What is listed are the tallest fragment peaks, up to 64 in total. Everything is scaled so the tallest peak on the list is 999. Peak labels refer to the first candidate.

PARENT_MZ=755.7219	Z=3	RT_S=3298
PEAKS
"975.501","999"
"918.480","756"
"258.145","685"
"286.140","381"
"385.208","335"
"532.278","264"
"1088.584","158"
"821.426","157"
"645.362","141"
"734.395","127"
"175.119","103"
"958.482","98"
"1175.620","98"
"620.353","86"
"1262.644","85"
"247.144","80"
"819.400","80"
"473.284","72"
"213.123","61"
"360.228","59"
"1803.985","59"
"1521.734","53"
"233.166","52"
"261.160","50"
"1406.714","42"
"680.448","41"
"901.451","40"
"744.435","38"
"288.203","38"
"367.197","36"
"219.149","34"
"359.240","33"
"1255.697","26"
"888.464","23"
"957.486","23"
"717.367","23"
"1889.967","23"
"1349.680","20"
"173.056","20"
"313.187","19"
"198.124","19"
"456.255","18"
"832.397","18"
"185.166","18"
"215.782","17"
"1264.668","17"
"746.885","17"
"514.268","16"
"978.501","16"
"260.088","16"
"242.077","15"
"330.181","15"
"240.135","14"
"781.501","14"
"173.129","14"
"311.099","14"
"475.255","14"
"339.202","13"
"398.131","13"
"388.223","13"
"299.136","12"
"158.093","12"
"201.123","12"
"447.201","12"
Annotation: y1-NH3 158.093, b1 173.056, int SL-CO 173.129, y1 175.119, int SL 201.123, int VF-CO 219.149, int FL-CO 233.166, int DGS-H2O 242.077, int VF 247.144, a2 258.145, int DGS 260.088, int FL 261.160, b2 286.140, y2 288.203, int PSN 299.136, y3 359.240, int IVF 360.228, b3-H2O 367.197, b3 385.208, int NFNA 447.201, y4-NH3 456.255, y4 473.284, int FLVD 475.255, b4-H2O 514.268, b4 532.278, y5 620.353, b5 645.362, y6-NH3 717.367, y6 734.395, b6 744.435, y7 821.426, y8-NH3 901.451, y8 918.480, y9-H2O 957.486, y9-NH3 958.482, y9 975.501, y10 1088.584, y11 1175.620, y12 1262.644, y13 1349.680, y14 1406.714, y15 1521.734
Peptide call: (cam)-DIVFLVDGSSSLGPSNFNAIR, probability 85%
Modifications: carbamidomethylation on the N-terminus
Elemental formula: C100H157N27O33
Calculated monoisotopic mass: 2264.1437 Da
Precursor mass error: +0.1 ppm
Backbone bonds with an ion: 20 of 20
Measured neutral mass: 2264.144 Da
Order not shown by the fragments: none

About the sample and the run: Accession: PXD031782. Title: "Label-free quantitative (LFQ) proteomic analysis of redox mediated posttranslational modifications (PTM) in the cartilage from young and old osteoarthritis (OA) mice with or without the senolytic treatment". The sample comes from Mus musculus. Sample details: strain: C57BL/6; material: knee joint cartilage; health: osteoarthritis (anterior cruciate ligament transection). Proteolytic enzyme: trypsin. Mass spectrometer: Q Exactive HF.